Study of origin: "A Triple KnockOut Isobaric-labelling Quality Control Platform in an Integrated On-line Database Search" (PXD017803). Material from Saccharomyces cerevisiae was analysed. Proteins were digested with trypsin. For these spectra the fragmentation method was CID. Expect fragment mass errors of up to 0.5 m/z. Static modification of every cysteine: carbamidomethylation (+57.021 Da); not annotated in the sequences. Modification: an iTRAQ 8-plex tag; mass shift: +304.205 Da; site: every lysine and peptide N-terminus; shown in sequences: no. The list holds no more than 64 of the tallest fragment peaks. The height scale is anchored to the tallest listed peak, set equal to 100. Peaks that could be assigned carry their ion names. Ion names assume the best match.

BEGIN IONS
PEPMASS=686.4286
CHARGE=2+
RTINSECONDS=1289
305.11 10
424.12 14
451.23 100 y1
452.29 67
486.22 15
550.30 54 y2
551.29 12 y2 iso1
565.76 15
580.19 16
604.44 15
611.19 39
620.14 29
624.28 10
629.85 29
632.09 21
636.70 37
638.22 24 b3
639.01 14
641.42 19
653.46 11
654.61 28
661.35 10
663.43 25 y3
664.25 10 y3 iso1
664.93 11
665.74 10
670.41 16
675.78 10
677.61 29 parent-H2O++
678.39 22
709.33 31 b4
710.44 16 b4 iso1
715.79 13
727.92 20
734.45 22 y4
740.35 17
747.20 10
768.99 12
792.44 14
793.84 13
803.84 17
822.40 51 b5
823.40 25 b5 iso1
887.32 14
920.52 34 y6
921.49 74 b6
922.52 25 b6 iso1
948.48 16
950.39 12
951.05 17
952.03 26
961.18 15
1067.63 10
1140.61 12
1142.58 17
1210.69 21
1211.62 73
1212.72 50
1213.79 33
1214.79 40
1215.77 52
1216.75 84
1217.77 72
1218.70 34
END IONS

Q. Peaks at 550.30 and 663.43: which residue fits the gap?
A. The gap equals 113.13 and corresponds to leucine or isoleucine (L/I), which has a residue mass of 113.08.

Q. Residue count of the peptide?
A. Residue count: 7.

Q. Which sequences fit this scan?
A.
* FADAIVK (95%)

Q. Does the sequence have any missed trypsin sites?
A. No missed sites.

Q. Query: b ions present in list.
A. b3, b4, b5 and b6.

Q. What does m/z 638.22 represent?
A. The ion b3 accounts for m/z 638.22: the first 3 residues (FAD), charge 1+.